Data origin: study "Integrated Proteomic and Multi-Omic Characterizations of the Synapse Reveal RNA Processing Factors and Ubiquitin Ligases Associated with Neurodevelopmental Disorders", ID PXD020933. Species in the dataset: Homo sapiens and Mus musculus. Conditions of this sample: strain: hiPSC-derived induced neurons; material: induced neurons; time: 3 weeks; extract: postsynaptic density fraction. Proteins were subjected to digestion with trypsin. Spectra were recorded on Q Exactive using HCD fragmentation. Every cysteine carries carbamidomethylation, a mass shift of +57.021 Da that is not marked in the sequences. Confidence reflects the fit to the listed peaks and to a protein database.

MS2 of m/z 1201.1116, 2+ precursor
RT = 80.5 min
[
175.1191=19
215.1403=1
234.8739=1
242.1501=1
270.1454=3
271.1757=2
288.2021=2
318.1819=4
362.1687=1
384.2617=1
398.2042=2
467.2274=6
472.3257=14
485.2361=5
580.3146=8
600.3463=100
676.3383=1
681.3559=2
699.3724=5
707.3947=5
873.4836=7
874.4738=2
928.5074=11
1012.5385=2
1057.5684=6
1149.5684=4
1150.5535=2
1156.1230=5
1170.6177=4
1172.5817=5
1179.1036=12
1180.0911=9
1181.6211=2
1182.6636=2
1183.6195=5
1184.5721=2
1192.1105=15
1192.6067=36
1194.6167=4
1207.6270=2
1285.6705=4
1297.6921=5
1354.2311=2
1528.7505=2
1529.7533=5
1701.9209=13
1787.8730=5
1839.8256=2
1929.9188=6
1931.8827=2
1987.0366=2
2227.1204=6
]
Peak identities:
175.1191	y1 +R
288.2021	y2 +L
472.3257	y4 +AL
873.4836	y8
600.3463	y11 2+ +GLR
707.3947	y13 2+ +VD
270.1454	b2 +[Formyl]-QI
398.2042	b3 +Q
485.2361	b4 +S
699.3724	b6 +LT
1528.7505	b13
1929.9188	b17
2227.1204	b20 +ALL
271.1757	y2-NH3
384.2617	y3-NH3
1182.6636	y11-NH3
1297.6921	y12-NH3
467.2274	b4-H2O
580.3146	b5-H2O
681.3559	b6-H2O
242.1501	a2
1192.1105	precursor-H2O 2+
1192.6067	precursor-NH3 2+
215.1403	int(LT)
Top hit: [Formyl]-QIQSLTCEVDGLRGTNEALLR, very likely
Modifications: formylation on the N-terminus
Molecular formula: C99H169N31O36S
Theoretical neutral mass: 2400.2067 Da
Precursor error: +0.8 ppm
Intensity explained: 68%
Cleavages seen: 10 of 20
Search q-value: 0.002
Observed mass: 2400.209 Da
Order taken from the database: Q1-I2, L5-T6, C7-E8, V9-D10, G11-R13, G14-E17, A18-L19